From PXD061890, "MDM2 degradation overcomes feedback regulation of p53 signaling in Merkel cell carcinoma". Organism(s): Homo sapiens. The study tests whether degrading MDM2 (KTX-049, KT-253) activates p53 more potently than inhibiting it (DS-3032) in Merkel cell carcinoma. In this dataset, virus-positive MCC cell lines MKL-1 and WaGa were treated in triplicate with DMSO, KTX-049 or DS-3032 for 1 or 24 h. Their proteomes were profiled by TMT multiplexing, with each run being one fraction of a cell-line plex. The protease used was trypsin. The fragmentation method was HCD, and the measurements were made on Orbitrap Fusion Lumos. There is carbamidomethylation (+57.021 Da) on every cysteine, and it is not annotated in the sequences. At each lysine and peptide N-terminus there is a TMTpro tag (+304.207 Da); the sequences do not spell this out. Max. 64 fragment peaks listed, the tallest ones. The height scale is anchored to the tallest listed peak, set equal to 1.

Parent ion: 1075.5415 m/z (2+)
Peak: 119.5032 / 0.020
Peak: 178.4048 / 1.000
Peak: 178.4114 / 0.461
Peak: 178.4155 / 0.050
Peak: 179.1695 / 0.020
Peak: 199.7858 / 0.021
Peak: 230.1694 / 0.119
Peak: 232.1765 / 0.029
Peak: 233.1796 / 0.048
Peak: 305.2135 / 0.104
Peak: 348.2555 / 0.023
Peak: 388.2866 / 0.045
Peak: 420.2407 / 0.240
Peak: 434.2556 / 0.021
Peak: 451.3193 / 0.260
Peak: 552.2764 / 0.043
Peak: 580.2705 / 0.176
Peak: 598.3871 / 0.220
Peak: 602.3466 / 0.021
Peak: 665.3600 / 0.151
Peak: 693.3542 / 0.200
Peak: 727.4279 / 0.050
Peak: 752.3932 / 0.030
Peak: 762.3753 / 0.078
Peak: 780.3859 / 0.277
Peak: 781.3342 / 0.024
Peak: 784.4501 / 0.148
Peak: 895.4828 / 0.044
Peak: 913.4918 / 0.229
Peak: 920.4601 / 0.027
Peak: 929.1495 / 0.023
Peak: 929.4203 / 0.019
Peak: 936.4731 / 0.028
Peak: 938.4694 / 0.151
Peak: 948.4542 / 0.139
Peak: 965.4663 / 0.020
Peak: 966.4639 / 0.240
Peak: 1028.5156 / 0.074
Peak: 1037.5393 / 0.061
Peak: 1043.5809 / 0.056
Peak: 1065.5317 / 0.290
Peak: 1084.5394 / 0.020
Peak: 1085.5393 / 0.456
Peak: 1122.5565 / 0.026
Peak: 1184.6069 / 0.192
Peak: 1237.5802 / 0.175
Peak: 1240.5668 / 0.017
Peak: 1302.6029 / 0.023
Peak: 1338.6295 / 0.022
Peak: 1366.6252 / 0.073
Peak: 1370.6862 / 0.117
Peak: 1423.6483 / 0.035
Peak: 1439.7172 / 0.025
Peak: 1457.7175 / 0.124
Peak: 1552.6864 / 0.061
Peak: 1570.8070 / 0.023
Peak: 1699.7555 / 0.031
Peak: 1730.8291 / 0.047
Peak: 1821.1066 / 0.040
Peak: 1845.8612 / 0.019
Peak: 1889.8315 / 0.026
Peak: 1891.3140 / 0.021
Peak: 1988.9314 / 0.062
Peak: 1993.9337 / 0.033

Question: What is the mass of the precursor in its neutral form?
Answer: By the relation M = (m/z − 1.00728) × 2, M is 2149.068 Da.

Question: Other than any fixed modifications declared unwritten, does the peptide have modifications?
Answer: No reportable modification.

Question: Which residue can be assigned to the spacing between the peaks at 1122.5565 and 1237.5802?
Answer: The observed gap, 115.0237, agrees with the residue mass of aspartate (D), 115.0269.

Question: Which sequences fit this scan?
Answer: DCISWVGDEGEFK - very strong

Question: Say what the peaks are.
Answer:
intact tag	305.2135
b1	420.2407
y1	451.3193
a2	552.2764
b2	580.2705
y2	598.3871
a3	665.3600
b3	693.3542
y3	727.4279
a4	752.3932
b4-H2O	762.3753
b4	780.3859
y4	784.4501
y5-H2O	895.4828
y5	913.4918
a5	938.4694
b5-H2O	948.4542
b5	966.4639
y6	1028.5156
a6	1037.5393
b6	1065.5317
y7	1085.5393
b7	1122.5565
y8	1184.6069
b8	1237.5802
a9	1338.6295
b9	1366.6252
y9	1370.6862
b10	1423.6483
y10-H2O	1439.7172
y10	1457.7175
b11	1552.6864
y11	1570.8070
b12	1699.7555
y12	1730.8291

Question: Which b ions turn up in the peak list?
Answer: b1, b2, b3, b4, b5, b6, b7, b8, b9, b10, b11 and b12.

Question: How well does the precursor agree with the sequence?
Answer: Theoretical m/z 1075.5396; mass error +1.7 ppm.

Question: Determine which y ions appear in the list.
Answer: y1, y2, y3, y4, y5, y6, y7, y8, y9, y10, y11 and y12.